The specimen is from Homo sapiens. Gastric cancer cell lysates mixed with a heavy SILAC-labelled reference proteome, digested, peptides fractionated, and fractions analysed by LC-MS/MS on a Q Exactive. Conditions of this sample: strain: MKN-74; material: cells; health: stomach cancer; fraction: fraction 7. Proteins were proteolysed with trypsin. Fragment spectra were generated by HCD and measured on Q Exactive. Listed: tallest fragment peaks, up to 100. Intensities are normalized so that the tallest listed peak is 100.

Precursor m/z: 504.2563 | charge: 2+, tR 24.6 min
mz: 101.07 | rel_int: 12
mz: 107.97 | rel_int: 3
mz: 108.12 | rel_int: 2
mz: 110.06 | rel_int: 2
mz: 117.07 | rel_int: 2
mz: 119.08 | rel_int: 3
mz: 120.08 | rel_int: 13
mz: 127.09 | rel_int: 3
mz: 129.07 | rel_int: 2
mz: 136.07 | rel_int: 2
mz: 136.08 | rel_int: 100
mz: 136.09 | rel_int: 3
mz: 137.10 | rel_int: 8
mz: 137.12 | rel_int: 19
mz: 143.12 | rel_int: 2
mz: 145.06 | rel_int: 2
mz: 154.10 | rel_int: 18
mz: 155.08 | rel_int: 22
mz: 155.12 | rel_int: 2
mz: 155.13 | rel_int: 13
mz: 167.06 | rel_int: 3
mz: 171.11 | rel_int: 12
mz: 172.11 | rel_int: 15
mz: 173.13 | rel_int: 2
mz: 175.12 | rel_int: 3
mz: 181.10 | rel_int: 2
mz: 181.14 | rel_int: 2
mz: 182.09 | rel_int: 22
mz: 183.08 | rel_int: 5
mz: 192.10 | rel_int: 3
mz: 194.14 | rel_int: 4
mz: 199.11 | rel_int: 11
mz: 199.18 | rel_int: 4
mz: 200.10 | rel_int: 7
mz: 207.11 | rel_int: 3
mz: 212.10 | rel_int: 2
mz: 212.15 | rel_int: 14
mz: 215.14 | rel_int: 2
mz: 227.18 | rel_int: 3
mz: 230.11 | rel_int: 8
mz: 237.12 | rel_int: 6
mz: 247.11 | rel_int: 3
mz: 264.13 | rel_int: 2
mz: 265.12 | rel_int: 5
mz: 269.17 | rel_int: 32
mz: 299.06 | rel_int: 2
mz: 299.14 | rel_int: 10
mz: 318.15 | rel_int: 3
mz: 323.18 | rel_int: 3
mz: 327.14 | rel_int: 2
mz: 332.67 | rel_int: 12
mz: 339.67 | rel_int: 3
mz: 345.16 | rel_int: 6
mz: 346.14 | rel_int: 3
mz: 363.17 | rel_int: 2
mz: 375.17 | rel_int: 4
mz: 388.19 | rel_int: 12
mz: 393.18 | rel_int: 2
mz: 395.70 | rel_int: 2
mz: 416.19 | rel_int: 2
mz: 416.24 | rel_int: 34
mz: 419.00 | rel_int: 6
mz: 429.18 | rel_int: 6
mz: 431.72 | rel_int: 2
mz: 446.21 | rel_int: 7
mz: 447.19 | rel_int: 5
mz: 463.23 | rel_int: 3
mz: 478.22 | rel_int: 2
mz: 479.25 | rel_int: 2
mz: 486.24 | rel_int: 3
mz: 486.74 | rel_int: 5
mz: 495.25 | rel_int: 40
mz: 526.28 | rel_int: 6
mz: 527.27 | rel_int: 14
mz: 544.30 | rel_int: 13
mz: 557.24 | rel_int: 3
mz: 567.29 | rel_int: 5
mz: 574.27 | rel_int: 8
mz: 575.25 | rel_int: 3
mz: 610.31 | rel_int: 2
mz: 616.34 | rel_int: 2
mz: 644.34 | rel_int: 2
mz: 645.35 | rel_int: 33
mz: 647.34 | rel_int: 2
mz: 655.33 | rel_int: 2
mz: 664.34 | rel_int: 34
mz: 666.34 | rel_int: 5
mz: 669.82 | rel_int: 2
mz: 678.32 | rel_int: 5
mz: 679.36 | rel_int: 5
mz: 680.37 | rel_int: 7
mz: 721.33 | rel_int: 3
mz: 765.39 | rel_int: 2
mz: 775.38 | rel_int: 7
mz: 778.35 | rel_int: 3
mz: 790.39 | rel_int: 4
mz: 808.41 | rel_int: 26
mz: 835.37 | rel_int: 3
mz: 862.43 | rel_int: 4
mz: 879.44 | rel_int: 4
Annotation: 136.08 immonium Y, 495.25 precursor-H2O^2, 416.24 y4, 645.35 y6, 269.17 y3, 808.41 y7, 182.09 b2-H2O, 137.12 y1-H2O, 172.11 a2, 527.27 y5-NH3, 212.15 y2, 155.13 y1, 544.30 y5, 120.08 immonium F, 101.07 a1, 230.11 TQ internal, 574.27 b5-H2O, 200.10 b2, 446.21 b4-H2O, 237.12 YT-CO internal, 345.16 b3-H2O, 447.19 b4-NH3, 183.08 b2-NH3, 265.12 YT internal, 194.14 y2-H2O, 879.44 y8, 375.17 YTQ-H2O internal, 790.39 y7-H2O, 778.35 b7-H2O, 346.14 b3-NH3, 721.33 b6-H2O, 575.25 b5-NH3, 247.11 YT-H2O internal, 835.37 b8-H2O, 323.18 y6^2, 363.17 b3, 393.18 YTQ internal, 212.10 TQ-H2O internal, 395.70 y7-H2O^2
Peptide matches:
1) QAYTQFGGK[Label:13C(6)15N(2)] 0.99
Mods: a heavy SILAC label on K9
Precursor mass error: +1.7 ppm
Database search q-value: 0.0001
From protein: Proteasome subunit alpha type-4 (PSMA4, P25789)
Position in protein: 119-127
Protein's organism: Homo sapiens